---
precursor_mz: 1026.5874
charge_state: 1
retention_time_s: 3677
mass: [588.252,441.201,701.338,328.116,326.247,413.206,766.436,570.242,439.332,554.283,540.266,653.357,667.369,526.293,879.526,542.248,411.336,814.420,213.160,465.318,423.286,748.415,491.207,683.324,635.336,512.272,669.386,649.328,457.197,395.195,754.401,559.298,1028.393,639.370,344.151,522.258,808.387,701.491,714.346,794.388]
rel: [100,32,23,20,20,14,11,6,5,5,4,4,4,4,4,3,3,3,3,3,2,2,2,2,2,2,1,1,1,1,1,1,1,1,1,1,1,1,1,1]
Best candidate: VILLPDDIE
Probability correct: 0.99
Modifications: none
Formula: C47H79N9O16
Monoisotopic mass: 1025.5645 Da
Error: +15.2 ppm
Bonds covered: 6 of 8
Source protein: Leukocyte elastase inhibitor (SERPINB1, P30740)
Residues: 229-237
Species: Homo sapiens
Measured neutral mass: 1025.580 Da
Order taken from the database: V1-I2
Peak identities: 491.207 y4+, 588.252 y5+, 701.338 y6+, 814.420 y7+, 213.160 b2+, 326.247 b3+, 439.332 b4+, 766.436 b7+, 879.526 b8+, 570.242 y5-H2O+, 683.324 y6-H2O+, 748.415 b7-H2O+, 411.336 a4+, 328.116 int. PDD, 344.151 int. DDI, 441.201 int. LPDD

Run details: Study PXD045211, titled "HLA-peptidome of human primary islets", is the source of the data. Organism: Homo sapiens. The study asks how interferon-alpha changes the HLA class I peptide repertoire presented by pancreatic beta cells, relevant to type 1 diabetes. This dataset holds the validation arm: HLA-I-bound peptides eluted from untreated primary human islet preparations from two non-diabetic donors, each injected twice. Conditions of this sample: material: pancreatic islets; clinical group: non-diabetic donor; treatment: none (untreated); extract: HLA class I-bound peptides (W6/32 immunoprecipitation). Proteolytic digestion was not part of the sample preparation. Analysis was carried out on timsTOF SCP.